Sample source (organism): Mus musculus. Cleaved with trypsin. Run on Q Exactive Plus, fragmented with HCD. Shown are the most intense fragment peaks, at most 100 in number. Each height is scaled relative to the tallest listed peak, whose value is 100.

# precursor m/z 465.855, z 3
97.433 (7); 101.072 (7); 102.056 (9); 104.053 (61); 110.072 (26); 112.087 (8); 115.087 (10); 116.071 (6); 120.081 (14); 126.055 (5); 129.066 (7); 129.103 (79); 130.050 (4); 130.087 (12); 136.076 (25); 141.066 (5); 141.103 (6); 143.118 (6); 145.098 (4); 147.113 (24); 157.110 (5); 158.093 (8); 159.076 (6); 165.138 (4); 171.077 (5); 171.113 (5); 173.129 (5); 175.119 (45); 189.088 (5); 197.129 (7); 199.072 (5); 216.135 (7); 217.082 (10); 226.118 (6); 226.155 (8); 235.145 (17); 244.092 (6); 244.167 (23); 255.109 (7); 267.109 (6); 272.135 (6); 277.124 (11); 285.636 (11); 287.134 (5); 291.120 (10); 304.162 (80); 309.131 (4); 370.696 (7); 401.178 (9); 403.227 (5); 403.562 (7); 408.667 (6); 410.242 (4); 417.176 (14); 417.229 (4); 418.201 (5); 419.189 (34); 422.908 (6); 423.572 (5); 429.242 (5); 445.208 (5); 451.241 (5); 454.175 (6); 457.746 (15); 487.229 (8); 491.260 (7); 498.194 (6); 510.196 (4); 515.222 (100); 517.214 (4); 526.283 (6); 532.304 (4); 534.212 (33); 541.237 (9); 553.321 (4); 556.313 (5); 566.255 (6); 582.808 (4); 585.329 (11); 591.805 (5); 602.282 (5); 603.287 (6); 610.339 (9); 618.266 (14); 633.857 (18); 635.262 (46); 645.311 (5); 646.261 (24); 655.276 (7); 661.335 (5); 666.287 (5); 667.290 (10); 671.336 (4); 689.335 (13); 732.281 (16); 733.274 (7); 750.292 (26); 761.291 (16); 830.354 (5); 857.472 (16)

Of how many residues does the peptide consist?
11 residues long.

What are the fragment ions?
515.222 (b4+); 304.162 (y2+); 104.053 (Imm-M); 635.262 (y5+); 175.119 (y1+); 419.189 (y3+); 534.212 (y4+); 750.292 (y6+); 646.261 (b5+); 761.291 (b6+); 732.281 (y6-H2O+); 618.266 (a5+); 217.082 (int(DT)); 401.178 (b3+); 102.056 (Imm-E); 487.229 (a4+); 112.087 (Imm-R-NH3); 158.093 (y1-NH3+); 255.109 (b2-NH3+); 272.135 (b2+); 498.194 (y8++); 244.092 (int(EN)); 287.134 (y2-NH3+); 199.072 (int(DT-H2O)); 157.110 (y1-H2O+); 189.088 (int(DT-CO)); 309.131 (y5-H2O++)

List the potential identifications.
DRENMDTDDER - almost certain, 99%

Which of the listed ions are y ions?
y1, y2, y3, y4, y5, y6 and y8.

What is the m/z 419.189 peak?
The m/z 419.189 peak is y3+, meaning the last 3 residues (DER), charge 1+.

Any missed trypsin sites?
Total missed: 1 (after R2).